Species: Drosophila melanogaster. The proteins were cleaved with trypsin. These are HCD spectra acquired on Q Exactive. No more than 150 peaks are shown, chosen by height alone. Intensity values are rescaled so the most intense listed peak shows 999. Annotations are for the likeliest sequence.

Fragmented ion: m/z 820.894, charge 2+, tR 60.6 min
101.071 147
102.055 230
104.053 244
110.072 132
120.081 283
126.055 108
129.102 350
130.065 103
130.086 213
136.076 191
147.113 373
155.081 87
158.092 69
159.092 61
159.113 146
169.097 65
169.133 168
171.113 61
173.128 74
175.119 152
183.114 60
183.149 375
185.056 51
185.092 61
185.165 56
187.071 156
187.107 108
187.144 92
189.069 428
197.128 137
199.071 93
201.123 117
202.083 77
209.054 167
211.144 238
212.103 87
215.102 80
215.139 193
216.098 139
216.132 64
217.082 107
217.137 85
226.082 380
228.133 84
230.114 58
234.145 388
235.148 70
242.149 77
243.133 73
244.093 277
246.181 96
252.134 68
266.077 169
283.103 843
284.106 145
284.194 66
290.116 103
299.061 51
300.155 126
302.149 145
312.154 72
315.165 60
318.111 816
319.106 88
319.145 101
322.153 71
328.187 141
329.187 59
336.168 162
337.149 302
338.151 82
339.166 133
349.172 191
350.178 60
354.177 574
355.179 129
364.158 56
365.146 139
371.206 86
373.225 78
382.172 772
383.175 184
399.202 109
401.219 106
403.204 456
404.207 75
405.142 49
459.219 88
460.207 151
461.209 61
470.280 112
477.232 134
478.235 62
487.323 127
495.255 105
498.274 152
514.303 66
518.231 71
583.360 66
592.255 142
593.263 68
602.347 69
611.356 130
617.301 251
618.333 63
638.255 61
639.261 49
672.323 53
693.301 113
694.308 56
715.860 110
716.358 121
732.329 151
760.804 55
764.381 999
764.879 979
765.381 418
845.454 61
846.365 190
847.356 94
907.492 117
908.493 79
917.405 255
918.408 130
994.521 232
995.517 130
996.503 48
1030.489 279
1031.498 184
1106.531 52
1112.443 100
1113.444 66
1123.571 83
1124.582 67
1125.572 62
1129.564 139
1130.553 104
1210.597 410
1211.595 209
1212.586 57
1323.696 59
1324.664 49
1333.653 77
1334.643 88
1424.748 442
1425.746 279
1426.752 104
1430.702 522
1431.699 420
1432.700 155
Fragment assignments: imm(Q) 101.071, imm(E) 102.055, imm(M) 104.053, imm(F) 120.081, y1-18 129.102, y1-17 130.086, y1 147.113, b2 189.069, y2 246.181, a3 290.116, b3 318.111, y4 487.323, b5 518.231, y5 602.347, y8 907.492, y8 isotope 908.493, y9 994.521, y9 isotope 995.517, y10-17 1106.531, y10 1123.571, y10 isotope 1124.582, y11 1210.597, y11 isotope 1211.595, y12 1323.696
Assignment: MGEISESGTFDQLVK
Confidence: confident
Calculated mass: 1639.7763 Da
Explained intensity: 20%
Bond coverage: 10 of 14
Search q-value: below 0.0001
Organism: Drosophila melanogaster
Order taken from the database: M1-G2, G8-F10, Q12-L13